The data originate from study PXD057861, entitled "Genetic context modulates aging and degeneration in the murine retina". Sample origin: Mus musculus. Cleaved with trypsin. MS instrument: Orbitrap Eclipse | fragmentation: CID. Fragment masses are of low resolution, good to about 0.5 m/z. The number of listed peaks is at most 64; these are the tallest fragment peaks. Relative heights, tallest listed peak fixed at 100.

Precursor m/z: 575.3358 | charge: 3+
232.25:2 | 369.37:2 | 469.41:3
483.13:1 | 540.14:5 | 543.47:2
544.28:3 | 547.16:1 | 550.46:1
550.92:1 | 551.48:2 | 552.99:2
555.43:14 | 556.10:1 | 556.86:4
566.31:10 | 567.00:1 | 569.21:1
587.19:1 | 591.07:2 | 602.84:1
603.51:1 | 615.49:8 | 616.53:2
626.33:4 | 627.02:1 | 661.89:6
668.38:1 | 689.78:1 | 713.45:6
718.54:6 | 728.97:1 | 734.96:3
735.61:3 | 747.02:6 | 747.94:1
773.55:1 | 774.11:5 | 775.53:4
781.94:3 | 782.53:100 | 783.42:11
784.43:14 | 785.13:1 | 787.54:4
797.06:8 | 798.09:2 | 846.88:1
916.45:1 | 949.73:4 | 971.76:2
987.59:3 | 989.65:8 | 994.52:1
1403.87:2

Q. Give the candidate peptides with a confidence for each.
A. (+304.21)-K(+304.21)AEGDAAALNR (0.99)

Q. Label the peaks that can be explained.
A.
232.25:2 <unassigned> | 369.37:2 <b_1++> | 469.41:3 <b_3++>
483.13:1 <unassigned> | 540.14:5 <unassigned> | 543.47:2 <unassigned>
544.28:3 <y_5> | 547.16:1 <unassigned> | 550.46:1 <unassigned>
550.92:1 <unassigned> | 551.48:2 <unassigned> | 552.99:2 <unassigned>
555.43:14 <b_5++> | 556.10:1 <unassigned> | 556.86:4 <unassigned>
566.31:10 <unassigned> | 567.00:1 <unassigned> | 569.21:1 <unassigned>
587.19:1 <unassigned> | 591.07:2 <unassigned> | 602.84:1 <unassigned>
603.51:1 <unassigned> | 615.49:8 <y_6> | 616.53:2 <y_6 isotope>
626.33:4 <b_7++> | 627.02:1 <unassigned> | 661.89:6 <b_8++>
668.38:1 <unassigned> | 689.78:1 <unassigned> | 713.45:6 <y_7-NH3>
718.54:6 <b_9++> | 728.97:1 <unassigned> | 734.96:3 <unassigned>
735.61:3 <unassigned> | 747.02:6 <unassigned> | 747.94:1 <unassigned>
773.55:1 <unassigned> | 774.11:5 <unassigned> | 775.53:4 <b_10++>
781.94:3 <unassigned> | 782.53:100 <unassigned> | 783.42:11 <unassigned>
784.43:14 <unassigned> | 785.13:1 <unassigned> | 787.54:4 <y_8>
797.06:8 <unassigned> | 798.09:2 <unassigned> | 846.88:1 <unassigned>
916.45:1 <unassigned> | 949.73:4 <unassigned> | 971.76:2 <unassigned>
987.59:3 <y_10> | 989.65:8 <unassigned> | 994.52:1 <unassigned>
1403.87:2 <unassigned>

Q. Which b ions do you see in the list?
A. b1, b3, b5, b7, b8, b9 and b10.

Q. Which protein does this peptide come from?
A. Tropomyosin alpha-4 chain (Tpm4, Q6IRU2), residues 44 to 54.

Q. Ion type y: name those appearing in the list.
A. y5, y6, y8 and y10.